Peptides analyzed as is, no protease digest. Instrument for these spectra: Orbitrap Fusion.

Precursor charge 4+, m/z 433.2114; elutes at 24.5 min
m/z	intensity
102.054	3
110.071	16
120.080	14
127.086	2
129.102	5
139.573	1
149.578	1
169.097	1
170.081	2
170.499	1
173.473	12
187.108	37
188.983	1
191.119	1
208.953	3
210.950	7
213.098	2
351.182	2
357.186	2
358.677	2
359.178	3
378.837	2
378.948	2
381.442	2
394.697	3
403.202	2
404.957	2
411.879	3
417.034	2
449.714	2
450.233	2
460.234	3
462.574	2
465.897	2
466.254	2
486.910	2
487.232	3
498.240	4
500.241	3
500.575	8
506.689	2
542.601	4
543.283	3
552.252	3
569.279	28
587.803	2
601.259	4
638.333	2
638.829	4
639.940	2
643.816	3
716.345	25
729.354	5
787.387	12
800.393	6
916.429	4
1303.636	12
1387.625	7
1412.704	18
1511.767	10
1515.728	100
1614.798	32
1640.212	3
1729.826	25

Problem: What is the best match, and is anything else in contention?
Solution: DVKREEGEAFAREHG
Confidence: very strong, 99%
Next best: none in contention

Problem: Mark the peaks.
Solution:
m/z 1515.728: y13
m/z 187.108: a2
m/z 1614.798: y14
m/z 569.279: y5
m/z 1729.826: p
m/z 716.345: y6
m/z 110.071: imm(H)
m/z 120.080: imm(F)
m/z 787.387: y7
m/z 1387.625: y12
m/z 498.240: y4
m/z 916.429: y8
m/z 102.054: imm(E)
m/z 552.252: y5-NH3
m/z 487.232: y9(2+)
m/z 449.714: y8-H2O(2+)
m/z 213.098: y2
m/z 358.677: y6(2+)
m/z 357.186: int(ARE)

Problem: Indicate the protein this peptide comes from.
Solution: Ras-related protein Rab-2B (RAB2B, Q8WUD1), residues 128 to 142.

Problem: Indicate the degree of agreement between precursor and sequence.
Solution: From the calculated m/z, 433.2118, an error of -0.8 ppm follows.